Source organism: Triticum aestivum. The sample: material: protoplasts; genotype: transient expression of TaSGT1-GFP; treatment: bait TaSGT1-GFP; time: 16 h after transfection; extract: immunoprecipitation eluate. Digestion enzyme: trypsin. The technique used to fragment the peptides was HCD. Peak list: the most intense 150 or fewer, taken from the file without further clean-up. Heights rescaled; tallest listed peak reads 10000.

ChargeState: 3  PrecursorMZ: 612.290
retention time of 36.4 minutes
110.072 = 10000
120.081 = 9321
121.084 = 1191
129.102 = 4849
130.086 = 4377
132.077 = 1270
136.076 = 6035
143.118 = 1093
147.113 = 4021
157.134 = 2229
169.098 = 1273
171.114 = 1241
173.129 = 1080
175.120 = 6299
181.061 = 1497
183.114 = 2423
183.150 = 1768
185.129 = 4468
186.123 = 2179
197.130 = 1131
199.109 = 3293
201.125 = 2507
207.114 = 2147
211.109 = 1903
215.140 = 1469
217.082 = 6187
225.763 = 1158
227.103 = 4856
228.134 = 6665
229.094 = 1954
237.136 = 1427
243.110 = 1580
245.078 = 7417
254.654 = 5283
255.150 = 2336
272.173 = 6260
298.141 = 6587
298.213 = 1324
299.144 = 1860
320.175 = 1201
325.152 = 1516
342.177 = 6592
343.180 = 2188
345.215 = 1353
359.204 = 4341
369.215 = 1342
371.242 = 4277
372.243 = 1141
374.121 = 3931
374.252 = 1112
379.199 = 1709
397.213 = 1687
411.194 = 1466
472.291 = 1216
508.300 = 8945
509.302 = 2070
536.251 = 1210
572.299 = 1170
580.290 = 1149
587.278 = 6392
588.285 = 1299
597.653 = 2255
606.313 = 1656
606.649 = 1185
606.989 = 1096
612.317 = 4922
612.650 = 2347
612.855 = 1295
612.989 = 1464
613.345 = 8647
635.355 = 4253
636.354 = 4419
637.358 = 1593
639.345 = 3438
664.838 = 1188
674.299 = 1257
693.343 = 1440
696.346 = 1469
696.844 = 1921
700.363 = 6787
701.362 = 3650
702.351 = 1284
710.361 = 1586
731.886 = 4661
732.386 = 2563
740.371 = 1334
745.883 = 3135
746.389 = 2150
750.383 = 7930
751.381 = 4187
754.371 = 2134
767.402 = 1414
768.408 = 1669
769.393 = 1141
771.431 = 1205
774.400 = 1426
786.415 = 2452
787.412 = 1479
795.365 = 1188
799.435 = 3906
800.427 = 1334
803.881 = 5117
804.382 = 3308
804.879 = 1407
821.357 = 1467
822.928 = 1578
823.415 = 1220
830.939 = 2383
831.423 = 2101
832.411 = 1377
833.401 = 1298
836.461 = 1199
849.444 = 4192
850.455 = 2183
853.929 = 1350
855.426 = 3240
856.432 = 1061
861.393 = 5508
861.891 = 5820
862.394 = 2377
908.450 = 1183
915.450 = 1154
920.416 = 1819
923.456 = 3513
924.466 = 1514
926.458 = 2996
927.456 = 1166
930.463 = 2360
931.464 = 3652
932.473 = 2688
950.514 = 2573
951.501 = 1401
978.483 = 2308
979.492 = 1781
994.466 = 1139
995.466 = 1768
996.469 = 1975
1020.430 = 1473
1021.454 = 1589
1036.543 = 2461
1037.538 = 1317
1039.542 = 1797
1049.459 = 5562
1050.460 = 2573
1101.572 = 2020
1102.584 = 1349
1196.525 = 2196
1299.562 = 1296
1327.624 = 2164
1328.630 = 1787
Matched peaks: 175.120 y1 +R, 272.173 y2 +P, 371.242 y3 +V, 186.123 y3^2+, 508.300 y4 +H, 254.654 y4^2+, 639.345 y5 +M, 320.175 y5^2+, 786.415 y6 +F, 915.450 y7 +E, 803.881 y13^2+, 536.251 y13^3+, 861.393 y14^2+ +D, 920.416 b8, 1049.459 b9 +E, 1196.525 b10 +F, 255.150 y2-NH3, 769.393 y6-NH3, 795.365 y13-NH3^2+, 211.109 b2-H2O, 201.125 a2, 110.072 H immonium, 120.081 F immonium, 136.076 Y immonium, 121.084 F immonium M+1, 372.243 y3 M+1, 509.302 y4 M+1, 787.412 y6 M+1, 804.382 y13^2+ M+1, 804.879 y13^2+ M+2, 861.891 y14^2+ M+1, 862.394 y14^2+ M+2, 1050.460 b9 M+1
Candidate: IDGDREYAEFMHVPR [very high, 99%]
PTMs: none | Share of listed intensity explained: 29% | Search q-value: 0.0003 | Measured neutral mass: 1833.848 Da | Order taken from the database: G3-A8
Further peaks fit a co-eluting peptide: NQVAM[+15.9949]NPINTVFDAKR, 3+, precursor 611.98. Ions: 243.110 b2, 342.177 b3, 374.252 y3, 636.354 y5, 674.299 b6, 836.461 y7, 950.514 y8